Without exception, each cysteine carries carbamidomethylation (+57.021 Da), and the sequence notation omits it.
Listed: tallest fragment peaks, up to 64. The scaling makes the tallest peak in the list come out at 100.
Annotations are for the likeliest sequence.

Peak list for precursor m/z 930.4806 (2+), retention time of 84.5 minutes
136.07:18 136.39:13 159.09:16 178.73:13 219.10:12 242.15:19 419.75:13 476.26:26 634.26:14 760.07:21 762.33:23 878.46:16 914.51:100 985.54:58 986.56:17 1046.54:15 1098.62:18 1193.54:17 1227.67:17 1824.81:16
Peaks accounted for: [(476.26, "y4"), (914.51, "y8"), (985.54, "y9 +A"), (1098.62, "y10 +I"), (1227.67, "y11 +E"), (242.15, "b3 +AGL"), (762.33, "b7")]
Putative peptide: AGLFDEEIAPVELPGFR (0.90)
Modified residues: none
Monoisotopic mass: 1858.9465 Da
Precursor error: +0.1 ppm
Matched intensity: 56%

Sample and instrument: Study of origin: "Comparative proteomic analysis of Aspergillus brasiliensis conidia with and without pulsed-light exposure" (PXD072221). Sampled organism(s): Aspergillus brasiliensis CBS 101740. Digested with trypsin. The experiment used Q Exactive HF as its mass spectrometer.